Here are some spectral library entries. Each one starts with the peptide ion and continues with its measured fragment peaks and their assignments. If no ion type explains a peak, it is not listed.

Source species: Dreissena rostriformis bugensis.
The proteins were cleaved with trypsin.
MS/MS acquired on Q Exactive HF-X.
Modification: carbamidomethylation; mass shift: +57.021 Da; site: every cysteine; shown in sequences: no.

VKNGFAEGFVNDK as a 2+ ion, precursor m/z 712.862
MZ=120.081|INT=13 = F immonium
MZ=129.102|INT=100 = y1-H2O
MZ=130.085|INT=8 = y1-NH3
MZ=147.113|INT=14 = y1
MZ=228.169|INT=10 = b2
MZ=262.137|INT=9 = y2
MZ=342.210|INT=7 = b3
MZ=359.154|INT=6 = y3-NH3
MZ=376.183|INT=14 = y3
MZ=475.246|INT=14 = y4
MZ=663.329|INT=13 = y12^2+
MZ=679.338|INT=13 = y6
MZ=879.416|INT=17 = y8
MZ=1083.506|INT=13 = y10
MZ=1197.556|INT=24 = y11
Certainty: firm, 99%

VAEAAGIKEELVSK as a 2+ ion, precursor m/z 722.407
MZ=129.102|INT=59 = y1-H2O
MZ=130.086|INT=17 = y1-NH3
MZ=143.118|INT=39 = a2
MZ=147.113|INT=33 = y1
MZ=171.113|INT=81 = b2
MZ=201.087|INT=30 = int(AE)
MZ=216.134|INT=31 = y2-H2O
MZ=234.145|INT=100 = y2
MZ=272.125|INT=30 = int(AEA)
MZ=300.155|INT=48 = b3
MZ=329.147|INT=30 = int(EAAG)
MZ=333.213|INT=23 = y3
MZ=343.163|INT=17 = int(AEAA)
MZ=371.194|INT=24 = b4
MZ=442.231|INT=15 = b5
MZ=500.272|INT=13 = int(IKEE)
MZ=537.318|INT=15 = y10^2+
MZ=572.832|INT=36 = y11^2+
MZ=612.339|INT=15 = b7
MZ=628.346|INT=16 = y12-H2O^2+
MZ=637.354|INT=28 = y12^2+
MZ=672.871|INT=32 = y13^2+
MZ=686.373|INT=17 = y6-H2O
MZ=704.386|INT=24 = y6
MZ=832.477|INT=43 = y7
MZ=998.518|INT=19 = b10
MZ=1002.577|INT=66 = y9
MZ=1073.623|INT=37 = y10
MZ=1111.600|INT=28 = b11
MZ=1144.648|INT=26 = y11
MZ=1273.713|INT=17 = y12
Certainty: firm, 99%